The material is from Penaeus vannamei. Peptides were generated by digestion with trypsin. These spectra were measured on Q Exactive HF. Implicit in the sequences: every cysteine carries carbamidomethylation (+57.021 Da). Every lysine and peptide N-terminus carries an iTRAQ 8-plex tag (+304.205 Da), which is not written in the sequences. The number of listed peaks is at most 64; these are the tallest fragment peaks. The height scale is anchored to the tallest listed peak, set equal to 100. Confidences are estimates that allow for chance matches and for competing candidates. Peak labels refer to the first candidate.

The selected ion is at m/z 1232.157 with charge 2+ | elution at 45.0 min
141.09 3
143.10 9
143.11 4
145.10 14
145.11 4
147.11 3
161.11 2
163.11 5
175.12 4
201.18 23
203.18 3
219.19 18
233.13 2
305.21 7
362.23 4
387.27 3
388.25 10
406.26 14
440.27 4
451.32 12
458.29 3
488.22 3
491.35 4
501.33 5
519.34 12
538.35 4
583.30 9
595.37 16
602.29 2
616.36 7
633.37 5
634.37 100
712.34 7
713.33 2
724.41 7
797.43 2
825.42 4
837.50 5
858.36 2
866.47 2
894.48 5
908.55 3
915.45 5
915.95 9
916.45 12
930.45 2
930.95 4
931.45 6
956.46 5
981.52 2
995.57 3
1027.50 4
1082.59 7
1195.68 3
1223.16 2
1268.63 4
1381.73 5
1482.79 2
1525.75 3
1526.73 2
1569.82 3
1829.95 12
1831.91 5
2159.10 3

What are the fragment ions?
y1+ +K at 451.32, y2+ +S at 538.35, y3+ +G at 595.37, y4+ +E at 724.41, y5+ +L at 837.50, y7+ +SA at 995.57, y8+ +S at 1082.59, y9+ +L at 1195.68, y12+ +TGE at 1482.79, y13+ +S at 1569.82, y15+ +PY at 1829.95, b1+ +T at 406.26, b2+ +L at 519.34, b3+ +D at 634.37, b5+ +PY at 894.48, b6+ +S at 981.52, b9+ +TGE at 1268.63, b2-H2O+ at 501.33, b3-H2O+ at 616.36, a2+ at 491.35, precursor-H2O++ at 1223.16, cleaved tag at 305.21

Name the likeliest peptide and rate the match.
TLDPYSTGELSSALEGSK
Confidence: almost certain, 99%

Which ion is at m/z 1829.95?
m/z 1829.95 is assigned as y15+, that is, the last 15 residues (PYSTGELSSALEGSK), charge 1+.

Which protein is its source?
Golgi-associated plant pathogenesis-related protein 1 (C7M84_010544, A0A423T3S5), residues 46 to 63.

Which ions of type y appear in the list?
y1, y2, y3, y4, y5, y7, y8, y9, y12, y13 and y15.